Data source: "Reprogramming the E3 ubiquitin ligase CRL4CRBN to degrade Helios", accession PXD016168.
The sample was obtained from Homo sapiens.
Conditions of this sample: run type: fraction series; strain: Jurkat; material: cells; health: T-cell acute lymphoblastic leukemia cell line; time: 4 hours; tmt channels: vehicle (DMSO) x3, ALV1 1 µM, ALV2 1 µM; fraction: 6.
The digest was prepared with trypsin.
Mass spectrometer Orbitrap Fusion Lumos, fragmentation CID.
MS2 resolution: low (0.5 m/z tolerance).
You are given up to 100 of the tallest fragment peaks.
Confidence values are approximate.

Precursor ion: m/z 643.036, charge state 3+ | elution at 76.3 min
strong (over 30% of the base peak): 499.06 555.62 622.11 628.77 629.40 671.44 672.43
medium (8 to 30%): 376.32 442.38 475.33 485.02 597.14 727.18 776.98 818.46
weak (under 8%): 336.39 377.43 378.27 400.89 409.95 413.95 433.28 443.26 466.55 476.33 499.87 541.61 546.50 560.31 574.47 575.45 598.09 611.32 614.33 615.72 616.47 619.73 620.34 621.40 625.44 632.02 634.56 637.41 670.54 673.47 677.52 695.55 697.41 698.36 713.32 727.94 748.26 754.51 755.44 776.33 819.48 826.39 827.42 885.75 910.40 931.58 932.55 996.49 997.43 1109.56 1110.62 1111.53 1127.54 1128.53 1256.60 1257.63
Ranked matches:
1) [TMT6plex]-QAMHEGLLM[Oxidation]PVVK[TMT6plex]	99%
Modified residues: a TMT 6/10/11-plex tag on the N-terminus, oxidation on M9 and a TMT 6/10/11-plex tag on K13
Formula: C80[13C]8H149N19[15N]2O22S2
Calculated monoisotopic mass: 1926.0837 Da
Backbone bonds with an ion: 9 of 12
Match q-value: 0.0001
Protein: DNA polymerase delta catalytic subunit (POLD1, P28340)
Location: 562-574
Taxon: Homo sapiens
Measured neutral mass: 1926.086 Da
Order taken from the database: Q1-M3, E5-G6
Labelled peaks: 376.32: y1 +K[TMT6plex] | 475.33: y2 +V | 574.47: y3 +V | 671.44: y4 +P | 336.39: y4++ | 818.46: y5 +M[Oxidation] | 409.95: y5++ | 931.58: y6 +L | 560.31: b3 +[TMT6plex]-QAM | 697.41: b4 +H | 442.38: b6++ +EG | 996.49: b7 +L | 499.06: b7++ | 1109.56: b8 +L | 555.62: b8++ | 1256.60: b9 +M[Oxidation] | 628.77: b9++ | 727.18: b11++ +PV | 433.28: b6-H2O++ | 377.43: y1 13C | 476.33: y2 13C | 575.45: y3 13C | 698.36: b4 13C